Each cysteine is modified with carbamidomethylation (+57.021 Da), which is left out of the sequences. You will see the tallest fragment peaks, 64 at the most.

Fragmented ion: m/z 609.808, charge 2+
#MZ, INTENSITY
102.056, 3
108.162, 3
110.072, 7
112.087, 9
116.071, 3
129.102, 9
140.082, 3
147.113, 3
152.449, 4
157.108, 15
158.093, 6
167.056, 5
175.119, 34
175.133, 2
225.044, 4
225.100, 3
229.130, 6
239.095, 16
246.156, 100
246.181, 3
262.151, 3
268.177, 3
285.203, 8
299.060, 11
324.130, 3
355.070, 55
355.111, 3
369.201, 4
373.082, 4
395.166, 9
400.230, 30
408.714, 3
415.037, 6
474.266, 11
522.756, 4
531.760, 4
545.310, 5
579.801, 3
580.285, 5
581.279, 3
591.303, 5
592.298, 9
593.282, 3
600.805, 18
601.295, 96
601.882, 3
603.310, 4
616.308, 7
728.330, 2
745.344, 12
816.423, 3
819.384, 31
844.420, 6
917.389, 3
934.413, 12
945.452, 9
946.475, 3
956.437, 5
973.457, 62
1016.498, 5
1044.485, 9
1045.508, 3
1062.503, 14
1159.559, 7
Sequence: RKDSEEVEAR
Estimated probability: 99%
Modified residues: none
Intensity explained: 70%
Measured neutral mass: 1217.601 Da
Order not fixed by the main ion series: S4-E5
Annotated peaks: 175.119 is y1; 246.156 is y2; 474.266 is y4; 603.310 is y5; 819.384 is y7; 934.413 is y8; 1062.503 is y9; 531.760 is y9^2; 285.203 is b2; 400.230 is b3; 616.308 is b5; 745.344 is b6; 844.420 is b7; 973.457 is b8; 1044.485 is b9; 522.756 is b9^2; 157.108 is y1-18; 158.093 is y1-17; 229.130 is y2-17; 917.389 is y8-17; 268.177 is b2-17; 728.330 is b6-17; 956.437 is b8-17; 816.423 is a7; 1016.498 is a9; 600.805 is precursor-18^2; 601.295 is precursor-17^2; 102.056 is imm. E; 112.087 is imm. R-17

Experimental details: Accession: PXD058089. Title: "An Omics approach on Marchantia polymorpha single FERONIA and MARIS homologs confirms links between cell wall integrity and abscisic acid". organism=Marchantia polymorpha. Sample details: run type: fraction series; material: thallus with rhizoids; pooled conditions: Tak-1, Tak-2, Mpfer-1, Mpmri-1; extract: strong cation exchange fractionation; fraction: SCX fraction 8. Peptides were produced with trypsin as the protease. Acquired on Q Exactive Plus with HCD.